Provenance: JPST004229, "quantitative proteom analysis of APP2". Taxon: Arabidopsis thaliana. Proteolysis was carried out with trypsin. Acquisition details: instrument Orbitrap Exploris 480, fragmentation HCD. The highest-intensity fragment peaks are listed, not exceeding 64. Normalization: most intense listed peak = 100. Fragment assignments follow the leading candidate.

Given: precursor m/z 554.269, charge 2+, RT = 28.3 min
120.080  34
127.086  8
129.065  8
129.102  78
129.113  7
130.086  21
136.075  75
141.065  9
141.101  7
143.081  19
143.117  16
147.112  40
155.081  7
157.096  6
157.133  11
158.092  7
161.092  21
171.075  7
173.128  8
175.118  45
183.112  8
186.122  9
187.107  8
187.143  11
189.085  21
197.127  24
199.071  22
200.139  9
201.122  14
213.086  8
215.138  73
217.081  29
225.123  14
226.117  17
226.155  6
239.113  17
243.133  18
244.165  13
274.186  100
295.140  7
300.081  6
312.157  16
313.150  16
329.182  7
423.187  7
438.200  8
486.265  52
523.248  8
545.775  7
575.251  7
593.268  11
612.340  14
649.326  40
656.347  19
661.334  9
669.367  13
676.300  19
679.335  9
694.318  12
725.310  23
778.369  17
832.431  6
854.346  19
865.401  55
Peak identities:
175.118  y1
274.186  y2
486.265  y4
649.326  y5
778.369  y6
865.401  y7
243.133  b2
158.092  y1-17
225.123  b2-18
312.157  b3-18
215.138  a2
173.128  internal LS-28
183.112  internal LS-18
189.085  internal SE-28
199.071  internal SE-18
201.122  internal LS
213.086  internal PD
217.081  internal SE
129.113  R immonium
136.075  Y immonium
Hits:
- ELSEYPDVR, probability 99%
Modifications: none
Formula: C48H74N12O18
Explained intensity: 50%
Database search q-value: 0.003
Measured neutral mass: 1106.523 Da
Stretches of unproven order: E1-L2, P6-D7